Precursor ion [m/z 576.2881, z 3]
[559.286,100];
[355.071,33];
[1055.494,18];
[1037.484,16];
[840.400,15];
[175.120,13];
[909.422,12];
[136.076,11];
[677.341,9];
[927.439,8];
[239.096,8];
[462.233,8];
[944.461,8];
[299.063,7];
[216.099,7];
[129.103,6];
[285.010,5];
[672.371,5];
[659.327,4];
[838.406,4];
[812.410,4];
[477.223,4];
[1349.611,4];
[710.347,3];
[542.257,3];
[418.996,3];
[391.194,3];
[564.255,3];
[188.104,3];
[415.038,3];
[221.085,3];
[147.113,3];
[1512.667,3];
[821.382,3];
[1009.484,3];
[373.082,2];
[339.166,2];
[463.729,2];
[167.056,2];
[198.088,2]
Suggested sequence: TTHHSLYSQIPATDR
Conf.: very high
Modifications: none; Calculated monoisotopic mass: 1725.8434 Da; Precursor error: -0.6 ppm; Bonds covered: 10 of 14; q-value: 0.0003; Order not fixed by the main ion series: T1-H4, T13-D14
Peak assignments:
ion	m/z
Y immonium	136.076
y1	175.120
int(SQ-CO)	188.104
int(SQ-H2O)	198.088
int(SQ)	216.099
y3	391.194
y4	462.233
b4	477.223
y5-NH3	542.257
y5	559.286
b5	564.255
b6-H2O	659.327
y6	672.371
b6	677.341
a7	812.410
b7	840.400
b8-H2O	909.422
b8	927.439
b9-H2O	1037.484
b9	1055.494

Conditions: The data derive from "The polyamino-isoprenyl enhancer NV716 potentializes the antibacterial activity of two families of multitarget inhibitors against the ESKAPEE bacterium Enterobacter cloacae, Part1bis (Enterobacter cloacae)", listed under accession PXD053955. Derived from Enterobacter cloacae. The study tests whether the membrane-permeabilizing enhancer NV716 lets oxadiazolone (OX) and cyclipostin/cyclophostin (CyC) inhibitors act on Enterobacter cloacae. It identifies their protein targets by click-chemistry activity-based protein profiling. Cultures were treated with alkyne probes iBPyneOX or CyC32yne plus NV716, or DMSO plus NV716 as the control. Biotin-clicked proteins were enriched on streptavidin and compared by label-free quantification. Conditions of this sample: strain: ATCC 23355; material: cell lysate; extract: streptavidin enrichment of click-labelled proteins. Cleavage enzyme: trypsin. Data were collected on Q Exactive Plus. Fragments with a clear isotope pattern were recalculated as singly charged ions.